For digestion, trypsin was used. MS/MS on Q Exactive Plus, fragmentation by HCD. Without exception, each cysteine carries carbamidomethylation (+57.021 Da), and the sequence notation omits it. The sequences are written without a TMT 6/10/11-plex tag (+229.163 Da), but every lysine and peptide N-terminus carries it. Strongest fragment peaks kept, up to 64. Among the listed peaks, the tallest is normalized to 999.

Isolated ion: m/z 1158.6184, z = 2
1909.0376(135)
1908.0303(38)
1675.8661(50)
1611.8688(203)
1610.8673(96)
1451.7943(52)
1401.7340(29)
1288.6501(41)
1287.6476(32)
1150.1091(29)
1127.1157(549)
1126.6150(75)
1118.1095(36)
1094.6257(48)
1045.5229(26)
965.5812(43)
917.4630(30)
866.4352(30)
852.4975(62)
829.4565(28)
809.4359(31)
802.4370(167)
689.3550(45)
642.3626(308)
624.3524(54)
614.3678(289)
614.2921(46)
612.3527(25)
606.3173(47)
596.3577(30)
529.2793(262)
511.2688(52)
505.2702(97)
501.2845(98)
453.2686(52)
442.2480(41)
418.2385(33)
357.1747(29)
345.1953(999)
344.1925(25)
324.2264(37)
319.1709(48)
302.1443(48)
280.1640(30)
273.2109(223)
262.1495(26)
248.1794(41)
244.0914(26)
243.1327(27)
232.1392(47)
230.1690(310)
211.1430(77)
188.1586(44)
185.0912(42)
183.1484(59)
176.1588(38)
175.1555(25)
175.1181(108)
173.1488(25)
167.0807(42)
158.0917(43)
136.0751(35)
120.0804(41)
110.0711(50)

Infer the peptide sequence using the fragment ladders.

Taking the precursor at m/z 1158.6184 with its charge of 2+, we get a neutral mass of 2315.222 Da.

Start at 19.018 (water plus a proton) and follow the y series from the C-terminus:
y1 175.1181: +156.1003 = R
y2 232.1392: +57.0211 = G
y3 319.1709: +87.0317 = S
y4 418.2385: +99.0676 = V
y5 505.2702: +87.0317 = S
y6 606.3173: +101.0471 = T
y8 866.4352: +260.1179 = a gap, perhaps L/I + M(+15.99), or P + Y
Subtract the last y ion from the whole peptide (MH+): 1449.79 = residues not identified by this step

The b series goes from the N-terminus, and its starting value is a proton (1.007):
b1 345.1953: +344.1880 = D with the terminal +229.16
b2 442.2480: +97.0527 = P
b3 529.2793: +87.0313 = S
b4 642.3626: +113.0833 = L/I
b6 852.4975: +210.1349 = a gap, perhaps L/I + P
b7 965.5812: +113.0837 = L/I
b8 1094.6257: +129.0445 = E

Given the precursor mass, the b ion at 1094.6257 and the y ion at 866.4352 break bonds that are 356.18 apart: residues not identified by this step

These singly charged ions give only part of the sequence: DPSL{210.1349}LE{356.18}{260.1179}TSVSGR. L = Leu or Ile.

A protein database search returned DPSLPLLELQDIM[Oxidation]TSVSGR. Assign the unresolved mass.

PL accounts for the 210.1349 gap (calc. 210.137).
LQD accounts for the 356.18 gap (calc. 356.170).
IM[Oxidation] accounts for the 260.1179 gap (calc. 260.119).
The whole peptide comes to 2315.225 Da, against 2315.222 measured.

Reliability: 0.99
Identified fragments:
175.1181,y1
232.1392,y2
319.1709,y3
418.2385,y4
505.2702,y5
606.3173,y6
866.4352,y8
345.1953,b1
442.2480,b2
529.2793,b3
642.3626,b4
852.4975,b6
965.5812,b7
1094.6257,b8
158.0917,y1-NH3
302.1443,y3-NH3
689.3550,y7-CH4SO
802.4370,y8-CH4SO
917.4630,y9-CH4SO
1045.5229,y10-CH4SO
1287.6476,y12-CH4SO
1610.8673,y15-CH4SO
1908.0303,y18-CH4SO
511.2688,b3-H2O
624.3524,b4-H2O
501.2845,a3
614.3678,a4
1126.6150,precursor-CH4SO++
1150.1091,precursor-NH3++
167.0807,int PS-H2O
183.1484,int LP-CO
185.0912,int PS
211.1430,int LP
243.1327,int LE
244.0914,int QD
324.2264,int LPL
357.1747,int LQD
453.2686,int PLLE
230.1690,tag ion
1288.6501,y12-CH4SO M+1